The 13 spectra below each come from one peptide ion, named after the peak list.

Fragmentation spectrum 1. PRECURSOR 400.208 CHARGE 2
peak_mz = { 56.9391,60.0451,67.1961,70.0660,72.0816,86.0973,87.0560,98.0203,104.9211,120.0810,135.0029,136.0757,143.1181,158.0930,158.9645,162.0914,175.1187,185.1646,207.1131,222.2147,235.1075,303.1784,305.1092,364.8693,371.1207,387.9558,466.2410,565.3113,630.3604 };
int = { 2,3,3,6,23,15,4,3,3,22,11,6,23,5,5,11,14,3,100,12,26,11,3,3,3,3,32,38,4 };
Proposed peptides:
1) SFVYGAR [98%]
Matched intensity: 70%
Precursor neutral mass: 798.401 Da
Residues the ladder does not order: S1-F2, G5-A6
Annotation:
207.1131 → a2
565.3113 → y5
466.2410 → y4
235.1075 → b2
72.0816 → immonium V
120.0810 → immonium F
175.1187 → y1
303.1784 → y3
136.0757 → immonium Y
158.0930 → y1-NH3
60.0451 → a1

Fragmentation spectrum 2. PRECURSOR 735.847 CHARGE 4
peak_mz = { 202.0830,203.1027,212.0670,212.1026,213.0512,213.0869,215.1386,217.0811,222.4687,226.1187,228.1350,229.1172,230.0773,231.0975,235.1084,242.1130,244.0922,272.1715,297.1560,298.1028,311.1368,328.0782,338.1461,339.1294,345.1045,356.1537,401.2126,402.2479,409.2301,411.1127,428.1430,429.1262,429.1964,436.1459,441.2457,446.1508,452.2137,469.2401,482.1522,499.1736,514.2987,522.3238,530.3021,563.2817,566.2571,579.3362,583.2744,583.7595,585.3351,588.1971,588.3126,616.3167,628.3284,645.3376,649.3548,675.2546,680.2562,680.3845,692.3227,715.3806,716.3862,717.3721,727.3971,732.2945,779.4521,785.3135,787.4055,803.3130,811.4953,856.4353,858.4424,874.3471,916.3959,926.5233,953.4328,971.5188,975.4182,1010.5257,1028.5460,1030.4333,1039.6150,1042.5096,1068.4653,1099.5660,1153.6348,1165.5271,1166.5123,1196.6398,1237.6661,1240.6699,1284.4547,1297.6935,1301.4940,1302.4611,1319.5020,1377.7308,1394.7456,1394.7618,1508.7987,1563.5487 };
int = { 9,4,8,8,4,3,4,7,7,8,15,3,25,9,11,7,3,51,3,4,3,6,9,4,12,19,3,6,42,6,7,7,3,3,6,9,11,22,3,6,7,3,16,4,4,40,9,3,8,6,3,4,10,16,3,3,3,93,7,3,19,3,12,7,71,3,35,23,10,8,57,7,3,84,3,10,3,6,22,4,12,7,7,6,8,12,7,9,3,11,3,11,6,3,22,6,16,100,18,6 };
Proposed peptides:
1) DNDTASKGGDDDGAINPGSNLFVTGIHPR [99%]
Matched intensity: 58%
Precursor neutral mass: 2939.359 Da
Residues the ladder does not order: D1-N2, A5-A14, G25-I26, P28-R29
Annotation:
1394.7618 → y13
680.3845 → y6
926.5233 → y8
779.4521 → y7
272.1715 → y2
409.2301 → y3
579.3362 → y5
230.0773 → b2
469.2401 → int PGSNL
1319.5020 → b14
356.1537 → int NPGS
1508.7987 → y14
228.1350 → int IN
345.1045 → b3
1039.6150 → y9
1297.6935 → y12
1240.6699 → y11
446.1508 → b4
202.0830 → a2
212.1026 → int NP
1153.6348 → y10
212.0670 → b2-H2O
217.0811 → int DT
429.1262 → b4-NH3
428.1430 → b4-H2O
242.1130 → int PGS
1301.4940 → b14-H2O
499.1736 → b5-H2O
1377.7308 → y13-NH3
328.0782 → b3-NH3
213.0512 → b2-NH3
649.3548 → y12(2+)
244.0922 → int DGA
1302.4611 → b14-NH3

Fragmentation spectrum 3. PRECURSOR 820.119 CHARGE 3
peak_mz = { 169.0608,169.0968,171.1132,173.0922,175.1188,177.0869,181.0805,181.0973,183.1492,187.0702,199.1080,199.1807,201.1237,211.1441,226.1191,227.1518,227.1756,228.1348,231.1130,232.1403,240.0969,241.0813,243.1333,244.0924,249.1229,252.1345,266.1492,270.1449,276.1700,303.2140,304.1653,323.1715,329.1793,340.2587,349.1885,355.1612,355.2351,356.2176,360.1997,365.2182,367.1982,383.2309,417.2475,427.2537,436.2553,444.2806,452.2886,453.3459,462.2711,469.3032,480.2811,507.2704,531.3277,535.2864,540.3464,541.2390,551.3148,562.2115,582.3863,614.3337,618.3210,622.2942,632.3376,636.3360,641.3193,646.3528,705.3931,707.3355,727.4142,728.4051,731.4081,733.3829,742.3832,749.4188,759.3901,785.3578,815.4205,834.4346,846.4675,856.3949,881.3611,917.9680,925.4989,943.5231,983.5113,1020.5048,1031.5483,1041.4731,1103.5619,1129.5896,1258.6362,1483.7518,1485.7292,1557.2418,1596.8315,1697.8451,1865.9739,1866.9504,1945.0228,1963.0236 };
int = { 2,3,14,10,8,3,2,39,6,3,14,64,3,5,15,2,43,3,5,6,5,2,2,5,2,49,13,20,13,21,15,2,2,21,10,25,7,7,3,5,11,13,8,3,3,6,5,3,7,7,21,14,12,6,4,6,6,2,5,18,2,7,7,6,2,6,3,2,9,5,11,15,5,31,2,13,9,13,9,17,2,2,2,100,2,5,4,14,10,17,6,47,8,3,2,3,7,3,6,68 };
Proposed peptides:
1) IIPTAPPATLPQEWPLSDLDRK [99%]
Matched intensity: 53%
Precursor neutral mass: 2457.335 Da
Residues the ladder does not order: P3-A5, P7-T9, P11-Q12, L19-D20, R21-K22
Annotation:
943.5231 → y8
1963.0236 → y17
199.1807 → a2
252.1345 → int PTA-H2O
1483.7518 → y12
227.1756 → b2
355.1612 → int PQE
303.2140 → y2
480.2811 → int PPATL
270.1449 → int PTA
1129.5896 → y9
733.3829 → y6
266.1492 → int APP
383.2309 → int IPTA
531.3277 → y4
367.1982 → y6(2+)
846.4675 → y7
1865.9739 → y16
1945.0228 → y17-H2O
1258.6362 → y10
541.2390 → int PQEW
535.2864 → int PTAPPA
646.3528 → y5
742.3832 → y12(2+)
925.4989 → y8-H2O
1596.8315 → y13

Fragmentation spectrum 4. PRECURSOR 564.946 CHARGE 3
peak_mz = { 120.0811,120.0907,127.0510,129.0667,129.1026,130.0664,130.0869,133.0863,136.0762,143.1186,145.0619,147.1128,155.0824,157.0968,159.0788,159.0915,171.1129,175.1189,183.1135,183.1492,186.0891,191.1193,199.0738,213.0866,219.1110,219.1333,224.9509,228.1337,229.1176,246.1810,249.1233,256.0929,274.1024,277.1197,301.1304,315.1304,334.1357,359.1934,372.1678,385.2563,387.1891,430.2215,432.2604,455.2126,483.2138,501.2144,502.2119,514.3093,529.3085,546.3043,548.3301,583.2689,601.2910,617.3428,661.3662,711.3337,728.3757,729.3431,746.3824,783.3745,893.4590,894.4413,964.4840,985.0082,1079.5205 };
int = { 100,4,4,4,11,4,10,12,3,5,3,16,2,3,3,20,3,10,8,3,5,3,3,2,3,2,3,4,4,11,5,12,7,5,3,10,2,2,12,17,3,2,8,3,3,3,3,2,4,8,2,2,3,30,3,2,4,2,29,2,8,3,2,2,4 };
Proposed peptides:
1) GAVGSEIDAFEANWVK [99%]
Matched intensity: 76%
Precursor neutral mass: 1691.816 Da
Residues the ladder does not order: G1-A2, G4-I7
Annotation:
120.0811 → immonium F
617.3428 → y5
746.3824 → y6
159.0915 → immonium W
147.1128 → y1
372.1678 → int ANW
256.0929 → int GSE-H2O
129.1026 → y1-H2O
246.1810 → y2
130.0869 → y1-NH3
315.1304 → int EAN
546.3043 → y4
893.4590 → y7
432.2604 → y3
274.1024 → int GSE
249.1233 → int FE-CO
143.1186 → int AV-CO
186.0891 → int AN
277.1197 → int FE
129.0667 → b2
228.1337 → b3
728.3757 → y6-H2O
127.0510 → int GS-H2O
229.1176 → int ID
1079.5205 → y9
483.2138 → b6-H2O
191.1193 → int AF-CO
157.0968 → int VG
145.0619 → int GS
387.1891 → int GSEI
171.1129 → int AV
219.1110 → int AF
301.1304 → int NW
729.3431 → b8
964.4840 → y8
711.3337 → b8-H2O

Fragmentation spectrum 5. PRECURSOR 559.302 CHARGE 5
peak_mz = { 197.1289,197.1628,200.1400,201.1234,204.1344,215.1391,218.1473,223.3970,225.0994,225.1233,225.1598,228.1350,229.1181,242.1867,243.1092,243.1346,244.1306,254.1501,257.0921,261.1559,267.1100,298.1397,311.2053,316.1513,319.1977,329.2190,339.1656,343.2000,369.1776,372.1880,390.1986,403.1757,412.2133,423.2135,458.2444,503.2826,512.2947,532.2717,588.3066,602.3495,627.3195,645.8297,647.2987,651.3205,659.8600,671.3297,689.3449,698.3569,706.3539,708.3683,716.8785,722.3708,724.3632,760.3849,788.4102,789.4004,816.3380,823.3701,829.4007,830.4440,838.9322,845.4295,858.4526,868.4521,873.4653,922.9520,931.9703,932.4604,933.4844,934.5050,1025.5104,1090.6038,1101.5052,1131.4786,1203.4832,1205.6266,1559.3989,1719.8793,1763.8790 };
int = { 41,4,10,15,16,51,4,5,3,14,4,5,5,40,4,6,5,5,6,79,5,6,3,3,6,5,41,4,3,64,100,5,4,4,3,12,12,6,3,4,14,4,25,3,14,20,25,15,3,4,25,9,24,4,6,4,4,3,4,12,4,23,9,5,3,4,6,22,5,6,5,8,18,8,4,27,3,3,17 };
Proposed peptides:
1) LKSVSSLDLRPGEKHEVEVEGIEGGK [90%]
Matched intensity: 39%
Precursor neutral mass: 2791.474 Da
Residues the ladder does not order: L1-K2, V4-S6, L7-E18, E20-G21, G25-K26
Annotation:
390.1986 → y4
261.1559 → y3
372.1880 → y4-H2O
242.1867 → b2
689.3449 → y7
671.3297 → y7-H2O
204.1344 → y2
503.2826 → y5
298.1397 → int SLD-H2O
788.4102 → y8
329.2190 → b3
244.1306 → y3-NH3
225.1598 → b2-NH3
602.3495 → b6
311.2053 → b3-H2O
316.1513 → int SLD

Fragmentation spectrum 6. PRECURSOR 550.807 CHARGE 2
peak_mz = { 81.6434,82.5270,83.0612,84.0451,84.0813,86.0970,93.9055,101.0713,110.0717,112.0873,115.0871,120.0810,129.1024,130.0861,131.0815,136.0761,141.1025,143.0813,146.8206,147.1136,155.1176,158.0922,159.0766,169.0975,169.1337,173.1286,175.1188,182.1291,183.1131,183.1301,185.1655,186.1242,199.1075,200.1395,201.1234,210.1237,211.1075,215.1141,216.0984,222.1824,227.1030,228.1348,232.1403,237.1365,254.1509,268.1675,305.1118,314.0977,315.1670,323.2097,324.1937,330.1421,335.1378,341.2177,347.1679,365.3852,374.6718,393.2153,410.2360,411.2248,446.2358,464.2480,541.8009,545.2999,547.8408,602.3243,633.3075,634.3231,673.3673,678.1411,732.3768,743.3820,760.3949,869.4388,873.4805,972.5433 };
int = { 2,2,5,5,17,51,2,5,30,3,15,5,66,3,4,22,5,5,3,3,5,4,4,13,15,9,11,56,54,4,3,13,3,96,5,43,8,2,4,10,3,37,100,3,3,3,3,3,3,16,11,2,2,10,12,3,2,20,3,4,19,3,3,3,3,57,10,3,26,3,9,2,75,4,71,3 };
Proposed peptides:
1) QVLSAGVVDGR [99%]
Matched intensity: 66%
Precursor neutral mass: 1099.599 Da
Residues the ladder does not order: none
Annotation:
232.1403 → y2
200.1395 → a2
760.3949 → y8
873.4805 → y9
602.3243 → y6
183.1131 → int LS-H2O
86.0970 → immonium L/I
210.1237 → b2-H2O
228.1348 → b2
673.3673 → y7
446.2358 → y4
323.2097 → b3-H2O
347.1679 → y3
324.1937 → b3-NH3
175.1188 → y1
341.2177 → b3
173.1286 → int LS-CO
211.1075 → b2-NH3
101.0713 → a1
201.1234 → int LS
84.0451 → immonium Q-NH3
159.0766 → int SA
131.0815 → int SA-CO
216.0984 → int SAG
158.0922 → y1-NH3
411.2248 → b4-NH3
541.8009 → prec-H2O(2+)
315.1670 → int SAGV
972.5433 → y10
545.2999 → y5
112.0873 → immonium R-NH3
410.2360 → b4-H2O
330.1421 → y3-NH3
215.1141 → y2-NH3

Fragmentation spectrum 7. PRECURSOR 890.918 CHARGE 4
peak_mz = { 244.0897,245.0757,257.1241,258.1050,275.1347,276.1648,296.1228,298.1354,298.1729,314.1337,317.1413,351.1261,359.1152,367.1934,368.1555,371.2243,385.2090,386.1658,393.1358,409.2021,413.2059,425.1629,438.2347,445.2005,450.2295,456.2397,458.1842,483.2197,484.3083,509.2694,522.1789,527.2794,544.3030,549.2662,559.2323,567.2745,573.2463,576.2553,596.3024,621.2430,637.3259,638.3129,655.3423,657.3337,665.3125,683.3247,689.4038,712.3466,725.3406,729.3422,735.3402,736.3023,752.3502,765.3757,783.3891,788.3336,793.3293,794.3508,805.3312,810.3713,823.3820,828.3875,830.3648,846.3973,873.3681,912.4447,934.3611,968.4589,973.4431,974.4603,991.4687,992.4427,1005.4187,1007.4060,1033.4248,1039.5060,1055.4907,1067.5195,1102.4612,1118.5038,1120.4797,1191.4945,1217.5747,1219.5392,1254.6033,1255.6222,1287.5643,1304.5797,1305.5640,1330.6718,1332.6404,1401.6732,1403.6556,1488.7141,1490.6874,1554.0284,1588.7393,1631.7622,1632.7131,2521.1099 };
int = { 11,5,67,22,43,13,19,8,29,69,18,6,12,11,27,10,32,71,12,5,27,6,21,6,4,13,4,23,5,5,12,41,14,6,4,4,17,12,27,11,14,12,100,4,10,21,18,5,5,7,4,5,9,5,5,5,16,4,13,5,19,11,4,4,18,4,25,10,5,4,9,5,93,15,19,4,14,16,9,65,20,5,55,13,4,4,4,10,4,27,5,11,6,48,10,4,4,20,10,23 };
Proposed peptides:
1) [Acetyl]-SQQPLSSAAQPTDVYGGDEVSALVLDPGYC[Carbamidomethyl]HTR [99%]
Matched intensity: 57%
Precursor neutral mass: 3559.643 Da
Residues the ladder does not order: S1-Q2, S7-A9, Q10-Y15, G16-V20, D26-P27, G28-Y29, C30-H31, T32-R33
Annotation:
655.3423 → a6
1005.4187 → y8
386.1658 → b3
314.1337 → int PTD
1118.5038 → y9
1217.5747 → y10
1488.7141 → y13
527.2794 → int PLSSAA
385.2090 → int PLSS
298.1729 → int PLS
368.1555 → b3-H2O
1330.6718 → y11
596.3024 → b5
483.2197 → b4
258.1050 → b2
683.3247 → b6
823.3820 → b8-H2O
296.1228 → int PTD-H2O
317.1413 → int SSAA
873.3681 → y7-NH3
573.2463 → y4
793.3293 → y6
276.1648 → y2
456.2397 → int PLSSA
359.1152 → int GGDE
393.1358 → int YGGD
1401.6732 → y12
665.3125 → b6-H2O
371.2243 → int VSAL
752.3502 → b7-H2O
973.4431 → y18(2+)
912.4447 → b9

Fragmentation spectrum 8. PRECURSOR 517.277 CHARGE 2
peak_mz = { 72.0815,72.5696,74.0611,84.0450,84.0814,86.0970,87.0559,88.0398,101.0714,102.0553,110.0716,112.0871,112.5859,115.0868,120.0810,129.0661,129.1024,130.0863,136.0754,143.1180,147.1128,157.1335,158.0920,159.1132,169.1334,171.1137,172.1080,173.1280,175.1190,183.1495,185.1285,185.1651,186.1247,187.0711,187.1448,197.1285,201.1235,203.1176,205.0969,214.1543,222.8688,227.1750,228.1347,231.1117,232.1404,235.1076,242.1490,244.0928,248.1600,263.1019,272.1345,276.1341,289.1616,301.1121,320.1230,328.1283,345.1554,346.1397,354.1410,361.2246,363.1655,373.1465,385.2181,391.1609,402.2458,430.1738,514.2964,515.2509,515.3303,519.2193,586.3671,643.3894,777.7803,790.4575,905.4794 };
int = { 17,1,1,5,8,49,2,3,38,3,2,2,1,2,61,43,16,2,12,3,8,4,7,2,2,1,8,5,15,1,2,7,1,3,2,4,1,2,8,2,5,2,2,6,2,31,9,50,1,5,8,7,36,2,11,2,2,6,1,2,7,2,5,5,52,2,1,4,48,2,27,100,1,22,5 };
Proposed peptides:
1) GADFGAIIGGR [99%]
Matched intensity: 82%
Precursor neutral mass: 1032.539 Da
Residues the ladder does not order: G1-A2
Annotation:
643.3894 → y7
120.0810 → immonium F
402.2458 → y4
244.0928 → b3
86.0970 → immonium L/I
515.3303 → y5
129.0661 → b2
101.0714 → a2
289.1616 → y3
235.1076 → int DF-CO
586.3671 → y6
790.4575 → y8
175.1190 → y1
320.1230 → int DFG
242.1490 → int GAI
272.1345 → y3-NH3
205.0969 → int FG
158.0920 → y1-NH3
363.1655 → a4
276.1341 → int FGA
385.2181 → y4-NH3
905.4794 → y9
391.1609 → b4
263.1019 → int DF
157.1335 → int AI-CO
143.1180 → int IG-CO
88.0398 → immonium D
187.0711 → int AD
519.2193 → b6
232.1404 → y2
112.0871 → immonium R-NH3
185.1285 → int AI
430.1738 → b5-H2O
227.1750 → int II
373.1465 → b4-H2O
228.1347 → int IGG
171.1137 → int IG

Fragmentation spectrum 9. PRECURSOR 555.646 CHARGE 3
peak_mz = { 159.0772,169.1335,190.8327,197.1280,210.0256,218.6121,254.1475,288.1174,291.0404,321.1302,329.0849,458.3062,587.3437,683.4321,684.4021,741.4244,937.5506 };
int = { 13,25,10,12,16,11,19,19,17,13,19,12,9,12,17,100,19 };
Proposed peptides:
1) TGEIVEVPVGPELLGR [90%]
Matched intensity: 72%
Precursor neutral mass: 1663.916 Da
Residues the ladder does not order: T1-G2, I4-V7, P8-V9, L13-R16
Annotation:
741.4244 → y7
169.1335 → int VP-CO
254.1475 → int PVG
288.1174 → b3
937.5506 → y9
684.4021 → y6
159.0772 → b2
458.3062 → y4
197.1280 → int VP
587.3437 → y5

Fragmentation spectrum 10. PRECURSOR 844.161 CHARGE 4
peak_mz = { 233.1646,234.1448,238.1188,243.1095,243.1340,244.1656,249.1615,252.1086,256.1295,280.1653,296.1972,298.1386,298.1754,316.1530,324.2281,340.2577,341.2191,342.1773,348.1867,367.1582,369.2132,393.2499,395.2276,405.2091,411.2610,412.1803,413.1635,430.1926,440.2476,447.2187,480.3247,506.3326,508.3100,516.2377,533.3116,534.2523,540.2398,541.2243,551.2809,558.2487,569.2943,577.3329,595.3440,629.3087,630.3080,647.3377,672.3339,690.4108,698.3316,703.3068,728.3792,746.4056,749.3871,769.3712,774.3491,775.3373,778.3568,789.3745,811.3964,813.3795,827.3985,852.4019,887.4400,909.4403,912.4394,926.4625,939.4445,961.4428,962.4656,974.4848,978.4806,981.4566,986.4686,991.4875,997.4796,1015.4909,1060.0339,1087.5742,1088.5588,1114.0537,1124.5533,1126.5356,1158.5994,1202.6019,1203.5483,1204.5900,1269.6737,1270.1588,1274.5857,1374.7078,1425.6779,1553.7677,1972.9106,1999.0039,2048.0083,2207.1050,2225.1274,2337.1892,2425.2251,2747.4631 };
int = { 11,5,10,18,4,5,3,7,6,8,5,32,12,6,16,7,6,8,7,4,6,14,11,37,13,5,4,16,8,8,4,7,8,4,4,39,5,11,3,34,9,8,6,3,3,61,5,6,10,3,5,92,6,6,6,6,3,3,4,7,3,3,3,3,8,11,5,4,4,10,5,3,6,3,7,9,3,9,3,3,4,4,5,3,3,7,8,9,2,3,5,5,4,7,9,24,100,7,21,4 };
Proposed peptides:
1) DTVNQPSALAEEATYINHNFANQVVLEGNSK [99%]
Matched intensity: 50%
Precursor neutral mass: 3372.615 Da
Residues the ladder does not order: D1-V3, P6-A8, T14-F20, N22-V24, S30-K31
Annotation:
746.4056 → y7
647.3377 → y6
534.2523 → y5
405.2091 → y4
558.2487 → b5
298.1386 → b3-H2O
243.1095 → int NQ
430.1926 → b4
541.2243 → b5-NH3
926.4625 → b9
238.1188 → int PSA-H2O
1087.5742 → y10
2048.0083 → y18
569.2943 → int PSALAE
342.1773 → int VNQ
440.2476 → int PSALA
997.4796 → b10
813.3795 → b8
348.1867 → y3
252.1086 → int NH
256.1295 → int PSA
369.2132 → int PSAL
316.1530 → b3
540.2398 → b5-H2O
234.1448 → y2
412.1803 → b4-H2O
1158.5994 → y11
1124.5533 → y20(2+)
516.2377 → y5-H2O
243.1340 → int LE
1126.5356 → b11
413.1635 → b4-NH3
1060.0339 → y19(2+)
630.3080 → y6-NH3
827.3985 → y15-NH3(2+)
909.4403 → b9-NH3

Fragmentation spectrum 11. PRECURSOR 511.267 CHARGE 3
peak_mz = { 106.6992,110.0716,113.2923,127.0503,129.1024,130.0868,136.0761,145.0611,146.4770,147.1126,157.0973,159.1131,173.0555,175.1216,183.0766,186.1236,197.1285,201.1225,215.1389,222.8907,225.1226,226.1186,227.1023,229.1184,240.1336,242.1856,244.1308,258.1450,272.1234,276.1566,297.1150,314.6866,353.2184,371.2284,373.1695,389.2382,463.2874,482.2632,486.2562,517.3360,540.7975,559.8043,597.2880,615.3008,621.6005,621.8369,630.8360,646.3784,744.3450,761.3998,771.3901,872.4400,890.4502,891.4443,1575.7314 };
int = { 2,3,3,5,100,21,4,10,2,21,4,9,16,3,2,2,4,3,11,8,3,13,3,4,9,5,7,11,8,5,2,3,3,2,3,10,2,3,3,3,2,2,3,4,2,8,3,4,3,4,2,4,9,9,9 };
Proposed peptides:
1) DGVELKEDEKLEK [99%]
Matched intensity: 64%
Precursor neutral mass: 1530.779 Da
Residues the ladder does not order: D1-G2, E4-K6
Annotation:
129.1024 → y1-H2O
147.1126 → y1
130.0868 → y1-NH3
173.0555 → b2
258.1450 → y2-H2O
389.2382 → y3
145.0611 → a2
890.4502 → y7
621.8369 → y10-H2O(2+)
272.1234 → b3
244.1308 → a3
276.1566 → y2
761.3998 → y6
646.3784 → y5
872.4400 → y7-H2O
517.3360 → y4
630.8360 → y10(2+)
314.6866 → y5-H2O(2+)
373.1695 → int KED
486.2562 → int LKED
371.2284 → y3-H2O
771.3901 → b7

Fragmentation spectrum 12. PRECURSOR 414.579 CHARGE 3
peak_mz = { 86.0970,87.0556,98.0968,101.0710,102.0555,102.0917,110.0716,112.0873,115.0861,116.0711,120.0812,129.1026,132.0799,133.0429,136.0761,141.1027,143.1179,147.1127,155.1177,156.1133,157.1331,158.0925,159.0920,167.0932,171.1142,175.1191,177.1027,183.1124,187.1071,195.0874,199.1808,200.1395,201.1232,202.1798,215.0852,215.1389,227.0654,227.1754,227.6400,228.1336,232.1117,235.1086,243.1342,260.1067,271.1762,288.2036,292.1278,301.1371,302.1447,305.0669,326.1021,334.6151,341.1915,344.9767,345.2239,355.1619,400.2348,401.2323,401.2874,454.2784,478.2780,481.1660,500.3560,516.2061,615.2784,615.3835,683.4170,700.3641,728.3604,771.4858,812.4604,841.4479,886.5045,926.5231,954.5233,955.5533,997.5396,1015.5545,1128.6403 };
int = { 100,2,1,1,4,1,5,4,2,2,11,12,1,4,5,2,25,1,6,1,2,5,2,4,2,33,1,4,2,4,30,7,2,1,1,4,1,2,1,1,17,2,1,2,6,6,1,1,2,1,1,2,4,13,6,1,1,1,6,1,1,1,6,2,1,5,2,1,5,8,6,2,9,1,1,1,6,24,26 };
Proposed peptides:
1) IIEDRDVILR [99%]
Matched intensity: 60%
Precursor neutral mass: 1240.715 Da
Residues the ladder does not order: none
Annotation:
86.0970 → immonium L/I
175.1191 → y1
199.1808 → a2
1128.6403 → y9
1015.5545 → y8
886.5045 → y7
771.4858 → y6
271.1762 → y2-NH3
997.5396 → y8-H2O
401.2874 → y3
288.2036 → y2
500.3560 → y4
615.3835 → y5
158.0925 → y1-NH3
215.1389 → int IE-CO
112.0873 → immonium R-NH3
102.0555 → immonium E
841.4479 → b7
227.1754 → b2
516.2061 → int EDRD
243.1342 → int IE
954.5233 → b8

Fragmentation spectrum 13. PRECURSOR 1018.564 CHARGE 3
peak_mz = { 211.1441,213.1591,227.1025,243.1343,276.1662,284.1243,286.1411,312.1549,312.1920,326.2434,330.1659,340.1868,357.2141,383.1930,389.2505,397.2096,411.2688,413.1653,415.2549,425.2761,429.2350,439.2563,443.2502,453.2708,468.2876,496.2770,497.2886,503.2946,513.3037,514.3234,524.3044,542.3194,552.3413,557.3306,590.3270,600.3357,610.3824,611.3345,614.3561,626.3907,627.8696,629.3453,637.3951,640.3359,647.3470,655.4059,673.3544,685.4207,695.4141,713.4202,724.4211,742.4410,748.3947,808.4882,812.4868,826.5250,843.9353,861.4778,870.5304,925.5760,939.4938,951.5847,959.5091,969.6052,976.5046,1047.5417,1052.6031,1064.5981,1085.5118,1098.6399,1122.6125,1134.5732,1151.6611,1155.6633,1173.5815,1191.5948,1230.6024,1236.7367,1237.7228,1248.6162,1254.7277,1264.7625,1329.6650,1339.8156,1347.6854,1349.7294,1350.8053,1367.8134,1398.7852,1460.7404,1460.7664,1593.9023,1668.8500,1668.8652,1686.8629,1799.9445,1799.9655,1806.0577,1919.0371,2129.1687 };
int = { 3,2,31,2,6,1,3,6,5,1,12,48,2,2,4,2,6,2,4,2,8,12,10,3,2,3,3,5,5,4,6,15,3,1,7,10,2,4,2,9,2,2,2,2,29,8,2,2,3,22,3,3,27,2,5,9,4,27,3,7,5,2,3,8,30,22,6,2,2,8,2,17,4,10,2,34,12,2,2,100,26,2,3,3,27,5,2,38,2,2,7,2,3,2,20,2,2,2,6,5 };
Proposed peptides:
1) LSEIVLSKVEGVLPELVGGSADLTGSNLTR [99%]
Matched intensity: 80%
Precursor neutral mass: 3052.670 Da
Residues the ladder does not order: L1-E3, P14-E15, T29-R30
Annotation:
1248.6162 → y13
340.1868 → int LPE
1367.8134 → b13
1191.5948 → y12
227.1025 → int PE
976.5046 → y9
647.3470 → y6
748.3947 → y7
861.4778 → y8
1347.6854 → y14
1254.7277 → b12
1047.5417 → y10
1686.8629 → y17
1134.5732 → y11
542.3194 → b5
439.2563 → int VLPE
1230.6024 → y13-H2O
330.1659 → b3
1155.6633 → b11
443.2502 → b4
1098.6399 → b10
655.4059 → b6
429.2350 → int SEIV
969.6052 → b9
590.3270 → y5
1460.7664 → y15
276.1662 → y2
312.1549 → b3-H2O
524.3044 → b5-H2O
503.2946 → y4
415.2549 → a4
843.9353 → y17(2+)
514.3234 → a5
389.2505 → y3
453.2708 → int LPEL
742.4410 → b7
496.2770 → int PELVG
1329.6650 → y14-H2O
1668.8500 → y17-H2O
286.1411 → int VEG
870.5304 → b8
1339.8156 → a13
211.1441 → int LP
724.4211 → b7-H2O
637.3951 → b6-H2O
243.1343 → int EI
1173.5815 → y12-H2O
1806.0577 → b17
627.8696 → b12(2+)
213.1591 → int IV
951.5847 → b9-H2O
1593.9023 → b15
357.2141 → int KVE
1799.9445 → y18
326.2434 → int IVL

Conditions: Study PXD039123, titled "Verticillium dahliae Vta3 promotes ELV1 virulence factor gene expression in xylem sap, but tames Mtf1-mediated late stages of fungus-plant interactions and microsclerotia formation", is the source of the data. The sample derives from Verticillium dahliae JR2. Mycelium grown 5 days in potato dextrose medium; protein extraction, GFP-Trap agarose pull-down, chloroform-methanol extraction, trypsin digest with RapiGest, StageTip cleanup; nanoLC-MS/MS on Q Exactive HF (HCD), MaxQuant/Perseus label-free analysis. Cleaved with trypsin. The data come from Q Exactive HF. The software merged each recognised isotope cluster into one peak at charge 1.